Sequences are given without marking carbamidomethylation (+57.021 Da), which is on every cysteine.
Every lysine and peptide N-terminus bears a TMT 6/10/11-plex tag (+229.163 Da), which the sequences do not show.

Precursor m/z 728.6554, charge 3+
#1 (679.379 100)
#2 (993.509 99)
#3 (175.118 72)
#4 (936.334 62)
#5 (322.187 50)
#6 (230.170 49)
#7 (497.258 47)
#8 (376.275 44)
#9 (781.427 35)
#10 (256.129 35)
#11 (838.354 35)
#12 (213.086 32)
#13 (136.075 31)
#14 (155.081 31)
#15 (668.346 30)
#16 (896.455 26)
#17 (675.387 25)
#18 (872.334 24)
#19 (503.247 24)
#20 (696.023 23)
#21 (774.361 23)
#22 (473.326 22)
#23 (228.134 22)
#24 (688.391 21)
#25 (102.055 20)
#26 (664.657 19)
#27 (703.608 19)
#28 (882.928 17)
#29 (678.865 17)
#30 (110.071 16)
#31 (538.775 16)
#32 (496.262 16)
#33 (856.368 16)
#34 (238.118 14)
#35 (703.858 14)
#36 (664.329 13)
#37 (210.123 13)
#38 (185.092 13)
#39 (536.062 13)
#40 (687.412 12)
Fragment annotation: y8 at 993.509 | y1 at 175.118 | b6 at 936.334 | whole tag at 230.170 | y8 2+ at 497.258 | y6 at 781.427 | int PGT at 256.129 | b6-H3PO4 at 838.354 | int DP at 213.086 | imm. Y at 136.075 | int PG at 155.081 | y5 at 668.346 | y7 at 896.455 | b6-CH4SO at 872.334 | b3-H3PO4 at 503.247 | int IN at 228.134 | imm. E at 102.055 | imm. H at 110.071 | y9-H2O 2+ at 538.775 | int PGT-H2O at 238.118 | int DP-CO at 185.092
Best candidate: GS(ph)M(ox)YGDPGTPDINELHR
Certainty: 75%
Other contenders: GSM(ox)YGDPGT(ph)PDINELHR (prob. 10%); GSM(ox)Y(ph)GDPGTPDINELHR (prob. 5%)
Positional isomers that this scan does not fully resolve.
Species: Danio rerio

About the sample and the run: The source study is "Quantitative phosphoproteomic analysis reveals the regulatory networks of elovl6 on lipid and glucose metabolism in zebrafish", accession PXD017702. Source species: Danio rerio. Sample details: material: liver; extract: IMAC phosphopeptide enrichment; tmt mix: wild type and elovl6 knockout livers. Cleavage enzyme: trypsin. Peptides were fragmented with HCD and the spectra were recorded on Q Exactive Plus.